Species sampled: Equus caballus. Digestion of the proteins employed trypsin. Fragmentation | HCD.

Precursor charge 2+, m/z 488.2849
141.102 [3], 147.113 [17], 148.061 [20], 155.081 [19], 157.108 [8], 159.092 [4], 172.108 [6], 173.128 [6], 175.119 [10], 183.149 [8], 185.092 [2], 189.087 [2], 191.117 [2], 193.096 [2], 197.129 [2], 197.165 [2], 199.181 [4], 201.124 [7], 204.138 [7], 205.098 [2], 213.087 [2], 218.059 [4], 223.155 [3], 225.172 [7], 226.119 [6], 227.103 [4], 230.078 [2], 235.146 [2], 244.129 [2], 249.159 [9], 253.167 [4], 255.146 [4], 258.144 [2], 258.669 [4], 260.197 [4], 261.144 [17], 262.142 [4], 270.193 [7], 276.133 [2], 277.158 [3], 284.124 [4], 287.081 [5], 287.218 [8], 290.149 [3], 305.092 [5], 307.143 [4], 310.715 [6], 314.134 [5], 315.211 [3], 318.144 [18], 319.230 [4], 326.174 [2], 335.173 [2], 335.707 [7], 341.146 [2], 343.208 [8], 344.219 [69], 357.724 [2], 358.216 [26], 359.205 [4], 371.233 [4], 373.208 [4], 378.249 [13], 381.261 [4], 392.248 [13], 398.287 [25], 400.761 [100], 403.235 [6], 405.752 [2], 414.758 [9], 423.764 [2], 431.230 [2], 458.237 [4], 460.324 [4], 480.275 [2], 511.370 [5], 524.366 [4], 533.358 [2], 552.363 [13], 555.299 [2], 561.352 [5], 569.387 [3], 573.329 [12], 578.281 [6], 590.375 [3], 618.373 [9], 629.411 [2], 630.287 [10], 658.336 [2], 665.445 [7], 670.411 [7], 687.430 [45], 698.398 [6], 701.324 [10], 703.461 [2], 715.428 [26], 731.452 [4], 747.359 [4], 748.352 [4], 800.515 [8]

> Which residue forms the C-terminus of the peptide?
That is glutamate (E).

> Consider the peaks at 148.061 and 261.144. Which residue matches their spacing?
The two peaks differ by 113.083; this matches leucine or isoleucine (L/I), residue mass 113.084.

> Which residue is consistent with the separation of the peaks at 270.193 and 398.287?
The spacing of 128.094 matches lysine (K), whose residue mass is 128.095.

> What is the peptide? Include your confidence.
RLKPGYLE
Confidence in the match: strong
Competing matches: none close

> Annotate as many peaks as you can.
148.06 y1, 253.17 b2-NH3, 261.14 y2, 270.19 b2, 318.14 internal PGY, 358.22 b6^2, 381.26 b3-NH3, 398.29 b3, 405.75 b7-H2O^2, 414.76 b7^2, 431.23 internal PGYL, 524.37 a5, 552.36 b5, 578.28 y5, 687.43 a6, 698.40 b6-NH3, 715.43 b6

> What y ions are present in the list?
y1, y2 and y5.

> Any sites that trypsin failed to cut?
1 in total, after R1.

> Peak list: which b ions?
b2, b3, b5, b6 and b7.

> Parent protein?
inorganic diphosphatase (PPA1, L7MRR5), residues 198 to 205; number of other genes with the same peptide: 1.